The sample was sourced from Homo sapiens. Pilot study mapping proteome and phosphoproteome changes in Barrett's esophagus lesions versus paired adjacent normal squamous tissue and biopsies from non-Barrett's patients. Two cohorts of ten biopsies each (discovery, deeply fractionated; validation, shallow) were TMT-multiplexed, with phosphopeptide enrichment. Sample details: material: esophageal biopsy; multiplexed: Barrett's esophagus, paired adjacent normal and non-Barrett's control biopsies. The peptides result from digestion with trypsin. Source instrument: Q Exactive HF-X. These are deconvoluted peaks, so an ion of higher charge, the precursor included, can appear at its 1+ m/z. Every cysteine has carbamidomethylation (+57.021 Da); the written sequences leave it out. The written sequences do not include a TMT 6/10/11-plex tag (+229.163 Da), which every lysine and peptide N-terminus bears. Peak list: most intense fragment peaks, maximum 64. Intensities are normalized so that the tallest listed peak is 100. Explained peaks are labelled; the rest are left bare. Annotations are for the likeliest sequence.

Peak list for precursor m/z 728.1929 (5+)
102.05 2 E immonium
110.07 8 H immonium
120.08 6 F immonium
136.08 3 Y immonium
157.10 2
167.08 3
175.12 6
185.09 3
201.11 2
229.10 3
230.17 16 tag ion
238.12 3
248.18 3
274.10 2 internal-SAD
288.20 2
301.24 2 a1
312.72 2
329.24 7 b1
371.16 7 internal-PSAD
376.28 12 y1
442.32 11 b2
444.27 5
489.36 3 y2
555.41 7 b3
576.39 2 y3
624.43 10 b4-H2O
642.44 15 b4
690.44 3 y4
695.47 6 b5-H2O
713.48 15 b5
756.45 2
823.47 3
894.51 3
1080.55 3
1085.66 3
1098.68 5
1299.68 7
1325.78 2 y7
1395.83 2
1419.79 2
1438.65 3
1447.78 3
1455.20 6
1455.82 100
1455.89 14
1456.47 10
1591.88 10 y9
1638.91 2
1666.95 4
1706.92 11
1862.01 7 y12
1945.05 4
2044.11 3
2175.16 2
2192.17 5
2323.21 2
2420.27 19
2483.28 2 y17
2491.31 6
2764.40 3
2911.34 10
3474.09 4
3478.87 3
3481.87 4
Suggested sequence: VIISAPSADAPM[Oxidation]FVMGVNHEKYDNSLK 0.50 / VIISAPSADAPMFVM[Oxidation]GVNHEKYDNSLK 0.50
The fragments leave the site open.
Species: Homo sapiens
Measured neutral mass: 3635.928 Da